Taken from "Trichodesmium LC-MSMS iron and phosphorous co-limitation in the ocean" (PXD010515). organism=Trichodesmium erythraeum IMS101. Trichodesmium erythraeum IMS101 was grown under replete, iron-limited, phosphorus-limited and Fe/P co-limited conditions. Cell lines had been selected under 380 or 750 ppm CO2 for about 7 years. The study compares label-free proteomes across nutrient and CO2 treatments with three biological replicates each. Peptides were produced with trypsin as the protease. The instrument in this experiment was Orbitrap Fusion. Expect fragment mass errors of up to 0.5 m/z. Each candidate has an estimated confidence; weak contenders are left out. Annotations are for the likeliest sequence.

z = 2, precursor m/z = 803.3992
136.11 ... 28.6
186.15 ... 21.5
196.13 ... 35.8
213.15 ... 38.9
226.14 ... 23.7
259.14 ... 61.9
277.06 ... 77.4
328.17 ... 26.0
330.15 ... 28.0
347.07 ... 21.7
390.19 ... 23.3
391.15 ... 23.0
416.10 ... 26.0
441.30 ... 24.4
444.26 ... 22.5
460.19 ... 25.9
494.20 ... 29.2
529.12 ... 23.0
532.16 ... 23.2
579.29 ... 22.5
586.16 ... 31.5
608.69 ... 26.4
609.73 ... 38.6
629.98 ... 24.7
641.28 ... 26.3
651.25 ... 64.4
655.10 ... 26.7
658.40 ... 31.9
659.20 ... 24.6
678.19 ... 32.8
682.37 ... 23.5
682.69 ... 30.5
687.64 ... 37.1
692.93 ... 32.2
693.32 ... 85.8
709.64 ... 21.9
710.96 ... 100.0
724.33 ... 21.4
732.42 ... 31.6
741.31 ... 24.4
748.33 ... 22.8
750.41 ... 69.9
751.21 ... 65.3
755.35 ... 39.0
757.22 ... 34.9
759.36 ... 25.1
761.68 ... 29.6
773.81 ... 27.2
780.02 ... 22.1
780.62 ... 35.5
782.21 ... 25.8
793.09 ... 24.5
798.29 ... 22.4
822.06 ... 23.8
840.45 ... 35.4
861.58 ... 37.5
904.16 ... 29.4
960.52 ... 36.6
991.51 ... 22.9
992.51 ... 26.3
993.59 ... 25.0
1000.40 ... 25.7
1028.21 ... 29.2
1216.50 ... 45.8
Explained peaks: 347.07 = y3; 460.19 = y4; 991.51 = y9; 1216.50 = y11; 277.06 = b2; 390.19 = b3; 330.15 = y3-NH3; 259.14 = b2-H2O
Best hit: EM(+15.99)LPQGNFNVLEAK (good)
Elemental formula: C70H112N18O23S; Error: -1.9 ppm; Protein's organism: Trichodesmium erythraeum; Precursor neutral mass: 1604.784 Da